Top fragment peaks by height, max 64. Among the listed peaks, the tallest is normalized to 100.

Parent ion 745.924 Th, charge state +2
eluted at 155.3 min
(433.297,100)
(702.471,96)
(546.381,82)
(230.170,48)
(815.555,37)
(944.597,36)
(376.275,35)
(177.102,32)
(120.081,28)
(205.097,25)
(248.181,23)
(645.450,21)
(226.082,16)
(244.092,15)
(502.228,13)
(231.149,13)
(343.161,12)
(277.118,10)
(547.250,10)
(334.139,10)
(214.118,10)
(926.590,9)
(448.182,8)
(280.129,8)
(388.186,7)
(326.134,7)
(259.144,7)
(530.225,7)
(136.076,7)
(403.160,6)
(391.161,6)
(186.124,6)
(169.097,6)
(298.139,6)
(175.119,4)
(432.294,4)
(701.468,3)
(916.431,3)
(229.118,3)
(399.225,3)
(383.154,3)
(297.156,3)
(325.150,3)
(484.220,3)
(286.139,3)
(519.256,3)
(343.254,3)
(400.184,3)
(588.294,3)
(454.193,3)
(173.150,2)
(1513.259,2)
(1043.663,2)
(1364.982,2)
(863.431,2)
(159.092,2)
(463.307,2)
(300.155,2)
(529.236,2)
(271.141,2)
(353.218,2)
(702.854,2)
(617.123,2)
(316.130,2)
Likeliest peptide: GFENVELGVIGK[TMT6plex]
Probability: 0.99
PTMs: a TMT 6/10/11-plex tag on K12; Elemental formula: C65[13C]4H112N15[15N]O20; Theoretical neutral mass: 1489.8343 Da; Protein match: Protein FAM177A1 (FAM177A1, Q8N128); Protein positions: 38-49; Protein's organism: Homo sapiens
Labelled peaks:
  120.081 imm F
  177.102 a(2)+
  186.124 internal-NV-CO
  205.097 b(2)+
  214.118 internal-NV
  226.082 internal-EN-H2O
  229.118 internal-VE
  230.170 intact tag
  244.092 internal-EN
  277.118 internal-FE
  300.155 internal-ELG
  316.130 b(3)-H2O+
  325.150 internal-ENV-H2O
  334.139 b(3)+
  343.161 internal-ENV
  376.275 y(1)+
  391.161 internal-FEN
  399.225 internal-VELG
  433.297 y(2)+
  448.182 b(4)+
  519.256 a(5)+
  529.236 b(5)-H2O+
  530.225 b(5)-NH3+
  546.381 y(3)+
  547.250 b(5)+
  645.450 y(4)+
  702.471 y(5)+
  815.555 y(6)+
  926.590 y(7)-H2O+
  944.597 y(7)+
  1043.663 y(8)+

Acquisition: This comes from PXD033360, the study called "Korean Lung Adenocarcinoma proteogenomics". Sample from Homo sapiens. Recorded for this sample: material: lung tissue; clinical group: never-smoker lung adenocarcinoma without EGFR or ALK alteration; extract: tryptic peptides, high-pH reversed-phase fraction, global proteome; fraction: 9. Peptides were produced with trypsin as the protease. The instrument in this experiment was Q Exactive; ions were fragmented by HCD.